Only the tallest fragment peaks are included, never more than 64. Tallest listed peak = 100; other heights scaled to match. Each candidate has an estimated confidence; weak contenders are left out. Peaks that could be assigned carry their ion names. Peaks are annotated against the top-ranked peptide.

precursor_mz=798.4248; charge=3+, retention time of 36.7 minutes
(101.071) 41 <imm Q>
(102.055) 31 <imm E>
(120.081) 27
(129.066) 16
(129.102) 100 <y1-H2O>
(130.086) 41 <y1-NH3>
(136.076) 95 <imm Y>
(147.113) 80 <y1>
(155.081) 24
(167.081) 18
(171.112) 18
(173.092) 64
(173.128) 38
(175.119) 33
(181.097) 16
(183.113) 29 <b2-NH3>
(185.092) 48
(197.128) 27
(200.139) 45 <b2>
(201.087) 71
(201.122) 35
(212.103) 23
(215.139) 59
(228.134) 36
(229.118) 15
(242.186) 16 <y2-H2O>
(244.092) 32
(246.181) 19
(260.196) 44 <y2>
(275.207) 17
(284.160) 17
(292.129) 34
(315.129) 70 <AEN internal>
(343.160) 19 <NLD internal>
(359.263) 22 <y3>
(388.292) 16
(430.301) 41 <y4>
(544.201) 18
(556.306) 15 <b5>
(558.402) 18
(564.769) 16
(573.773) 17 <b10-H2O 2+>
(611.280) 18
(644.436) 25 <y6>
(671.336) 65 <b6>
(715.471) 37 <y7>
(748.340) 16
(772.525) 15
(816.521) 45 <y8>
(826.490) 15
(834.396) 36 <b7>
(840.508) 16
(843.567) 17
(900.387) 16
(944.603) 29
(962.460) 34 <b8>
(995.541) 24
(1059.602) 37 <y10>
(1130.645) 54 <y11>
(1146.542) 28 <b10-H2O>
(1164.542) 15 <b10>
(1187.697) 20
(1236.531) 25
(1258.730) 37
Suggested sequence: KAENLDYQTTVADQTATIAVLK (0.99)
Chemical formula: C104H173N27O37; Calculated monoisotopic mass: 2392.2486 Da; Precursor error: +1.7 ppm; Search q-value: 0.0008; Source protein: Uncharacterized protein (PCOR1329_LOCUS36210, A0ABN9T7N3); Position in protein: 559-580; Precursor neutral mass: 2392.253 Da; Order taken from the database: K1-A2, E3-L5, D13-Q14, T17-I18

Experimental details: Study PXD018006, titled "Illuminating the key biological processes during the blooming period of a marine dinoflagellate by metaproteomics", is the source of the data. Derived from Prorocentrum donghaiense. Conditions of this sample: material: cells (field phytoplankton); setting: coastal sea, dinoflagellate bloom area; extract: tryptic peptides, high-pH reversed-phase fraction. Digestion of the proteins employed trypsin. The fragmentation method was HCD, and the measurements were made on Q Exactive HF.